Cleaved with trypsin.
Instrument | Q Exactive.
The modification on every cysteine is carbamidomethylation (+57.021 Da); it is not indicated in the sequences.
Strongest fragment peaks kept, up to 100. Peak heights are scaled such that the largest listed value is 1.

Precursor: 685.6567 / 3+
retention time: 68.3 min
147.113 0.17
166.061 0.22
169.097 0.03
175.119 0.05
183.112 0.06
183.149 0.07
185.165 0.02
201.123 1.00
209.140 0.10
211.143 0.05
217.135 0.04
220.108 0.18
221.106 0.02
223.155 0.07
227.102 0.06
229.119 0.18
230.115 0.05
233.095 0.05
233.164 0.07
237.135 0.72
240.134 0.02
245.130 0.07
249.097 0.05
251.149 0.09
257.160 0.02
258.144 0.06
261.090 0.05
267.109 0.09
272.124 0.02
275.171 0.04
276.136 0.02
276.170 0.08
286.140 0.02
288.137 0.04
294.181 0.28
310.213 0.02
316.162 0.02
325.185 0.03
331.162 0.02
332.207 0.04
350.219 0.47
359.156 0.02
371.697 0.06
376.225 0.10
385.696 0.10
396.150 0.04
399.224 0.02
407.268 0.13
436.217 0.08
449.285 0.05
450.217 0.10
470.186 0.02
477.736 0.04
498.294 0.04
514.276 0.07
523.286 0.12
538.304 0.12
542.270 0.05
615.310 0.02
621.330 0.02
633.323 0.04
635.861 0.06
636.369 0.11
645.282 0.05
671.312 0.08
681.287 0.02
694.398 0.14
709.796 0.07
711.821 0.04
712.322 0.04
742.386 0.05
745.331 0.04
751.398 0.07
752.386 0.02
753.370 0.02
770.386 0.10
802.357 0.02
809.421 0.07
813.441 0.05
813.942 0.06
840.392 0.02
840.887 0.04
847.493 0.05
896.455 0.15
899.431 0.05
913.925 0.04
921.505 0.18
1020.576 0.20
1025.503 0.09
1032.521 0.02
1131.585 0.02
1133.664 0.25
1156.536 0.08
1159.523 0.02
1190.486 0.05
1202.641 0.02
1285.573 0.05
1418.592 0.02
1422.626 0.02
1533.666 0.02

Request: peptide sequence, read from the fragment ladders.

Precursor m/z = 685.6567, charge = 3+, neutral mass = 2053.948 Da.

y ladder (C-terminus first), start = water + proton (19.018):
y1 147.113: +128.095 = K
y2 294.181: +147.068 = F
y3 407.268: +113.087 = L/I
y4 538.304: +131.036 = M
y 694.398: +156.094 = a gap (could be R, or G + V, in either order)
y 809.421: +115.023 = D
y 896.455: +87.034 = S
y 1025.503: +129.048 = E
y 1156.536: +131.033 = M
y 1285.573: +129.037 = E
y 1422.626: +137.053 = H
MH+ - last y ion: 632.33 = residues left unassigned

The b series is read from the N-terminus and starts from a proton (1.007):
b2 229.119: +228.112 = a gap (could be D + L/I, or E + V, or M + P, in either order)
b 633.323: +404.204 = residues left unassigned
b 770.386: +137.063 = H
b 899.431: +129.045 = E
b 1159.523: +260.092 = a gap (could be E + M, in either order)
b 1418.592: +259.069 = residues left unassigned

Joining the ladders at b 1418.592 and y 694.398: 57.03 = G
Joining the ladders at b 1418.592 and y 538.304: 99.07 = V

These singly charged ions give only part of the sequence: [gap 228.112][gap 404.204]HEMESDGVMLFK. Mass does not tell L from I, so L stands for either.

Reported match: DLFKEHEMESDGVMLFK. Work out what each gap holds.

228.112 = DL (calculated 228.111)
404.204 = FKE (calculated 404.206)
Its calculated mass is 2053.949 Da, and the precursor gives 2053.948.

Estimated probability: 99%
Ions assigned:
* 147.113 = y1+
* 201.123 = a2+
* 229.119 = b2+
* 272.124 = int. DGV
* 276.170 = y2-H2O+
* 288.137 = int. GVM
* 294.181 = y2+
* 359.156 = int. SDGV
* 385.696 = b6++
* 396.150 = int. EHE
* 407.268 = y3+
* 450.217 = b7++
* 538.304 = y4+
* 542.270 = int. FKEH
* 615.310 = b5-H2O+
* 633.323 = b5+
* 681.287 = b11++
* 694.398 = y6+
* 709.796 = b12++
* 711.821 = y12++
* 712.322 = y12++ 13C
* 742.386 = a6+
* 770.386 = b6+
* 809.421 = y7+
* 840.392 = y14++
* 840.887 = y14++ 13C
* 896.455 = y8+
* 899.431 = b7+
* 913.925 = y15++
* 1025.503 = y9+
* 1156.536 = y10+
* 1159.523 = b9+
* 1285.573 = y11+
* 1418.592 = b12+
* 1422.626 = y12+
* 1533.666 = y13-H2O+